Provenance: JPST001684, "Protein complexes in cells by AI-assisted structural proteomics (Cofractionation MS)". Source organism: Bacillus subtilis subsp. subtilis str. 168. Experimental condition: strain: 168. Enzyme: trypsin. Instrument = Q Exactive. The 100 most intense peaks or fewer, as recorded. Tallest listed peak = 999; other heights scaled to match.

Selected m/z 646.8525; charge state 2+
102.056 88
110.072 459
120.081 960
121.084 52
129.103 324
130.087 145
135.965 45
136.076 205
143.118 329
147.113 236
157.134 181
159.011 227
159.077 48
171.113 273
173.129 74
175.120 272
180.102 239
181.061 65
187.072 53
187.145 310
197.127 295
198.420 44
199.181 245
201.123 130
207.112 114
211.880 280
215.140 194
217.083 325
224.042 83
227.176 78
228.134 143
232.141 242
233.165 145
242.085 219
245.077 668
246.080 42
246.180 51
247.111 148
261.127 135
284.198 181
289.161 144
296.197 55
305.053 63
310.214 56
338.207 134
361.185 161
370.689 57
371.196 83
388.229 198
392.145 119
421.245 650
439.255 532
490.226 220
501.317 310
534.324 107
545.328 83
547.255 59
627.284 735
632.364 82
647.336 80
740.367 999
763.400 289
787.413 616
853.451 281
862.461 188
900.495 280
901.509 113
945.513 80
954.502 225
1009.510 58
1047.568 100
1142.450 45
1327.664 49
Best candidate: GLLM[Oxidation]VMSGIEVK
Confidence: fairly high
Modifications: oxidation on M4; Calculated mass: 1291.6880 Da; Error: +1.9 ppm; Share of listed intensity explained: 15%; From protein: Probable inactive metalloprotease YmfF (ymfF, O31764); Residues: 315-326; Measured neutral mass: 1291.690 Da; Residues the ladder does not order: G1-L2, G8-E10
Peak identities:
143.118,a2
129.103,y1-H2O
763.400,y7
171.113,b2
147.113,y1
862.461,y8
284.198,b3
130.087,y1-NH3
102.056,immonium E
545.328,y5
632.364,y6
945.513,y9-CH4SO
1009.510,y9
246.180,y2